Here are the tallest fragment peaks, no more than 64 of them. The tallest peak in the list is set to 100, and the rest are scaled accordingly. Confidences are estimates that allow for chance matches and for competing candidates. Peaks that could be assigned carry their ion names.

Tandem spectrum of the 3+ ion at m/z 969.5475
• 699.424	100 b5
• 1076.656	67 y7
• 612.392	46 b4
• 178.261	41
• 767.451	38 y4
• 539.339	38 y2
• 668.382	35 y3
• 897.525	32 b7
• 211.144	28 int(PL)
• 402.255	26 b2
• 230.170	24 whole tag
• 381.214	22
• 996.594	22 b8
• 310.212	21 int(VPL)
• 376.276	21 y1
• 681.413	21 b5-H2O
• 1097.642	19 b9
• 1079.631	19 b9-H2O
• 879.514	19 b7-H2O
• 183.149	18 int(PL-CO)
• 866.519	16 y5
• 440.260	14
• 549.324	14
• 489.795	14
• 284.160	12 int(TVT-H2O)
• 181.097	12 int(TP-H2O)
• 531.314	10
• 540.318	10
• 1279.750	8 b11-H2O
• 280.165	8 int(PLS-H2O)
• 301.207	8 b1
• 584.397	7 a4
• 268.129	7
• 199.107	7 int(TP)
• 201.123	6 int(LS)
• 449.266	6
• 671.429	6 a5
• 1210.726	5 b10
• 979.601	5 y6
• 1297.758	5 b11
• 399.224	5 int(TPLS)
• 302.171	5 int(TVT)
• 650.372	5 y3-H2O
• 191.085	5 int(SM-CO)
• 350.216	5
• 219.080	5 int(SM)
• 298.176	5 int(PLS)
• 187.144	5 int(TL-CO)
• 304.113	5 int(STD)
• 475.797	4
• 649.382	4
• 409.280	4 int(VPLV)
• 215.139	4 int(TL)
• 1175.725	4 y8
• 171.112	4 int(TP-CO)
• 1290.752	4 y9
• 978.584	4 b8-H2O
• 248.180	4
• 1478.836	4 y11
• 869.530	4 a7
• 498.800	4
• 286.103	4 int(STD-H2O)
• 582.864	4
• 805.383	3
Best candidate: (tmt)-ATPLSPTVTLSMSTDVPLVVEYK(tmt) (near certain, 99%)
PTMs: a TMT 6/10/11-plex tag on the N-terminus and a TMT 6/10/11-plex tag on K23
Elemental formula: C126[13C]8H222N26[15N]2O40S
Precursor mass error: +2.7 ppm
Intensity explained: 82%
Backbone bonds with an ion: 19 of 22
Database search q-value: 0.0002
Taxon: Cricetulus griseus
Order not fixed by the main ion series: P3-L4, P6-T7, S13-T14

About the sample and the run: Organism: Cricetulus griseus. Experimental condition: tmt channels: CHO-K1-IgG cells, CHL-YN-IgG cells, lung tissue (triplicates); fraction: 12. Digest: trypsin. The spectra come from Orbitrap Fusion Lumos, and fragmentation was by HCD.